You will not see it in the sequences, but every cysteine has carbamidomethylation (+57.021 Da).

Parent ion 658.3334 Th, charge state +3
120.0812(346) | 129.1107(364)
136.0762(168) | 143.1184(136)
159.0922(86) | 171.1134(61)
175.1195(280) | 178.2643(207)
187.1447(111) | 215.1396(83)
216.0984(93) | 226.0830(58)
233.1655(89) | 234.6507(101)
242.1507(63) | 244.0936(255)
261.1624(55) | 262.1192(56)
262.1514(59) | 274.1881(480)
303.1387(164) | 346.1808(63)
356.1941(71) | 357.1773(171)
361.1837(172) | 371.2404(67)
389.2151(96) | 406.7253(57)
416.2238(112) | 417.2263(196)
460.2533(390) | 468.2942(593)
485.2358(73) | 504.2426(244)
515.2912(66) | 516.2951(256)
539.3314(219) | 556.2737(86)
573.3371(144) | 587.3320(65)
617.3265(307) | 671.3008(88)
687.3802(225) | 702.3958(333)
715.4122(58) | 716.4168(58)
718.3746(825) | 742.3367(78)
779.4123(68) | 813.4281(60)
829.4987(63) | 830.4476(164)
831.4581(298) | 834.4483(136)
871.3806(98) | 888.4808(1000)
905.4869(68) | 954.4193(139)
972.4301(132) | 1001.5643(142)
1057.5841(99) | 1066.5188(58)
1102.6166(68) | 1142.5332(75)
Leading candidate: NELQADAETLGITLDDVR
How sure: confident, 99%
Elemental formula: C82H137N23O33 | Theoretical neutral mass: 1971.9749 Da | Explained intensity: 50% | Bonds covered: 16 of 17 | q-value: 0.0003 | Protein's organism: Rhizobium etli | Order not shown by the fragments: N1-E2
Ions assigned: {"y8": 888.4808, "y6": 718.3746, "y2": 274.1881, "y5": 617.3265, "y7": 831.4581, "y1": 175.1195, "b2": 244.0936, "y4": 504.2426, "b3": 357.1773, "y9": 1001.5643, "b9-18": 954.4193, "internal LG-28": 143.1184, "b9": 972.4301, "internal TL-28": 187.1447, "b8": 871.3806, "y3": 389.2151, "a2": 216.0984, "b6": 671.3008, "b5": 556.2737, "internal TL": 215.1396, "b7": 742.3367, "b11": 1142.5332, "b4": 485.2358, "y10": 1102.6166, "internal LQ": 242.1507, "internal LG": 171.1134, "b2-18": 226.0830}

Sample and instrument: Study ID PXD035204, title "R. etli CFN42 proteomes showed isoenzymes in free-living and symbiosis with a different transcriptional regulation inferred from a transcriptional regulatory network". The specimen is from Rhizobium etli CFN 42. Sample details: strain: CFN42; material: free-living cells; setting: free-living culture; time: 6 h growth; medium: minimal medium with ammonium chloride and succinate. Proteolysis was carried out with trypsin. How were the spectra acquired? On LTQ, using HCD.